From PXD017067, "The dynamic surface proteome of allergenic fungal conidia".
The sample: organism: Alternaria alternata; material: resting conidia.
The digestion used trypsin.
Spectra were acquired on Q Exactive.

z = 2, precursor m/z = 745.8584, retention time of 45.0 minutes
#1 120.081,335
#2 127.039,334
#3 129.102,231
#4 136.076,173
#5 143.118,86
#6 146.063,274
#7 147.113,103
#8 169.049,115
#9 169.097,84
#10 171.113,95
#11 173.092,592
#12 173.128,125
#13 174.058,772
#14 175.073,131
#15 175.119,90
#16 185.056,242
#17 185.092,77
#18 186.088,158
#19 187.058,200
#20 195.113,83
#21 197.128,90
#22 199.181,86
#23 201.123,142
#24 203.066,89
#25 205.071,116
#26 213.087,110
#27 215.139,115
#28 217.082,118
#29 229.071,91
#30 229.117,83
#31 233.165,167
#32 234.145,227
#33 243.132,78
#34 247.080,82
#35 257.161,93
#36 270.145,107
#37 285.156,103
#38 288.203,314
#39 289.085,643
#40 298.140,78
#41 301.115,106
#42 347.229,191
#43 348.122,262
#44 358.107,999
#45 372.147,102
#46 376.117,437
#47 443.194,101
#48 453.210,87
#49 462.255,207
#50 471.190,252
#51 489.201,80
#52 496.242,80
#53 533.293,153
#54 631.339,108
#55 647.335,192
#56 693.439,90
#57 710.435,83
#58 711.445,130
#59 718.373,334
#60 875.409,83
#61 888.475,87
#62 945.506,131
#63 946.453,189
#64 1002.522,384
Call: (ac)-MDSLGGGIANADLSK (99%)
Mods: acetylation on the N-terminus | Elemental formula: C61H103N17O24S | Monoisotopic mass: 1489.7083 Da | Precursor error: -4.0 ppm | Cleavages seen: 13 of 14 | Order not fixed by the main ion series: G7-I8
Annotated peaks:
m/z 129.102: y1-H2O
m/z 143.118: int(LG-CO)
m/z 146.063: a1
m/z 147.113: y1
m/z 171.113: int(LG)
m/z 173.128: int(SL-CO)
m/z 174.058: b1
m/z 185.056: int(DS-H2O)
m/z 186.088: int(AN)
m/z 201.123: int(SL)
m/z 203.066: int(DS)
m/z 229.117: int(DL)
m/z 234.145: y2
m/z 285.156: int(LGGG)
m/z 289.085: b2
m/z 301.115: int(NAD)
m/z 347.229: y3
m/z 348.122: a3
m/z 358.107: b3-H2O
m/z 376.117: b3
m/z 462.255: y4
m/z 471.190: b4-H2O
m/z 489.201: b4
m/z 533.293: y5
m/z 647.335: y6
m/z 718.373: y7
m/z 888.475: y9
m/z 945.506: y10
m/z 1002.522: y11